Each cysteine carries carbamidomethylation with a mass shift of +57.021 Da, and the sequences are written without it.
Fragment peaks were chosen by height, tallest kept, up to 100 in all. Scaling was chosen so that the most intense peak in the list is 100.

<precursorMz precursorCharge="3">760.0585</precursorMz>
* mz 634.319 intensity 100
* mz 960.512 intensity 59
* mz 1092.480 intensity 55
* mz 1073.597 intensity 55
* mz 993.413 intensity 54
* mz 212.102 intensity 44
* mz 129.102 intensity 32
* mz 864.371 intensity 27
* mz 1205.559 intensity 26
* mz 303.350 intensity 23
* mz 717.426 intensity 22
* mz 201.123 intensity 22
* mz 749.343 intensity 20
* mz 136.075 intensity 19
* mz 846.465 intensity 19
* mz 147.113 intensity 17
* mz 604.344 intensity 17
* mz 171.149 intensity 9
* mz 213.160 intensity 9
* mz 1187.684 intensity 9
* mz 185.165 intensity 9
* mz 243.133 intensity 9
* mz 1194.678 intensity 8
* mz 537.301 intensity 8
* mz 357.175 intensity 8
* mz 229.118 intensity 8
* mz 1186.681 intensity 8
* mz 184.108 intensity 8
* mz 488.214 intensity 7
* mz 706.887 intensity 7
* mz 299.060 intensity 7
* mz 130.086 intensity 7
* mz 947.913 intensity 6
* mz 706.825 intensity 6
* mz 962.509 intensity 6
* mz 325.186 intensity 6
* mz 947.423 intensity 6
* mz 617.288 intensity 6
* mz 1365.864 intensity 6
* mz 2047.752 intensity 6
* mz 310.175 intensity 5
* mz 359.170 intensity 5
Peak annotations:
147.113	y1
634.319	y5
749.343	y6
864.371	y7
993.413	y8
1092.480	y9
1205.559	y10
604.344	b5
717.426	b6
846.465	b7
960.512	b8
1073.597	b9
537.301	b9++
1186.681	b10
129.102	y1-H2O
130.086	y1-NH3
617.288	y5-NH3
184.108	int(PN-CO)
185.165	int(LV-CO)
201.123	int(VE-CO)
212.102	int(PN)
213.160	int(LV)
229.118	int(VE)
243.133	int(IE)
357.175	int(NIE)
359.170	int(PNF)
488.214	int(PNFE)
136.075	immonium Y
1187.684	b10 isotope
Putative IDs:
1) KVVYNIENILVEDDPNFEK (secure)
Elemental formula: C103H160N24O34; Monoisotopic mass: 2277.1529 Da; Intensity explained: 87%; Protein: DNA-directed RNA polymerase subunit alpha (rpoA, B9L6T7); Observed mass: 2277.154 Da; Residues whose order the peaks leave open: K1-N5, P15-E18

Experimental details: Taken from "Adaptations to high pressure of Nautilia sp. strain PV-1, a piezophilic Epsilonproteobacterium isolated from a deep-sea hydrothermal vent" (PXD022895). Sample organism: Nautilia sp. PV-1. The study examines how hydrostatic pressure affects protein expression in a piezophilic, thermophilic, chemolithoautotrophic deep-sea vent bacterium. Cells were grown in a high-pressure continuous culture at high pressure (20 MPa) and low pressure, and in low-pressure batch culture, and compared by label-free spectral-counting proteomics with two biological and two technical replicates. Sample details: strain: PV-1; material: cells; genome: NZ_CP026530. Protease used: trypsin. The experiment used Q Exactive HF as its mass spectrometer.